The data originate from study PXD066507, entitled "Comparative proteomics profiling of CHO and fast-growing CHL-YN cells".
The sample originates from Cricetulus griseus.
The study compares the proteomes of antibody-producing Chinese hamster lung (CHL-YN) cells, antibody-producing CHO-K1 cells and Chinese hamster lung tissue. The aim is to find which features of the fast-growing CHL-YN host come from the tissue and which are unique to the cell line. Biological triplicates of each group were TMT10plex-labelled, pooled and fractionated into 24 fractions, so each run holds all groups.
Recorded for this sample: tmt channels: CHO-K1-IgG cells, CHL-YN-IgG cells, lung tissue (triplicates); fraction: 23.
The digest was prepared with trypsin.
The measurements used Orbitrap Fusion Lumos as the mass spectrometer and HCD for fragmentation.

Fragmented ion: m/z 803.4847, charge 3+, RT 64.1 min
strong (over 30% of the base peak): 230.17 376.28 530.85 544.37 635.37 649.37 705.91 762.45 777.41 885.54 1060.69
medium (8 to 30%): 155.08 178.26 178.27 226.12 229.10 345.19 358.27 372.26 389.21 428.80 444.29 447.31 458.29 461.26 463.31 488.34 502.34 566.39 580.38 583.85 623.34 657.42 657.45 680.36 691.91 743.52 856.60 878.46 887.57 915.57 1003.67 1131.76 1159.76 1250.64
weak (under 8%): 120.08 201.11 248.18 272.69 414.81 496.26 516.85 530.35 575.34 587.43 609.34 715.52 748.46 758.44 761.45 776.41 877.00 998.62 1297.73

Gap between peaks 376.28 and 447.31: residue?
That is a gap of 71.03, so it matches alanine (A) (residue mass 71.04).

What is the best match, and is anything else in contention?
[TMT6plex]-GSSPK[TMT6plex]PPGMILPMIPAK[TMT6plex] [0.99]

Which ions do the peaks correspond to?
whole tag	230.17
y3++	272.69
y1-H2O	358.27
y1	376.28
y2	447.31
b5++	458.29
b3	461.26
internal PPGMI	496.26
y3	544.37
b8-NH3++	575.34
b8++	583.85
internal PPGMIL	609.34
b9++	649.37
y4	657.45
b10++	705.91
b11++	762.45
y6	885.54
a5	887.57
b5	915.57
y7	998.62
b9	1297.73
Further peaks fit a co-eluting peptide: [TMT6plex]-K[TMT6plex]GVLFGVPGAFTPGC[Carbamidomethyl]SK[TMT6plex] (3+), giving y2 463.31, y3 623.34, y4 680.36, b3 743.52, y5 777.41, b4 856.60, y6 878.46, b5 1003.67, b6 1060.69, b7 1159.76, y10 1250.64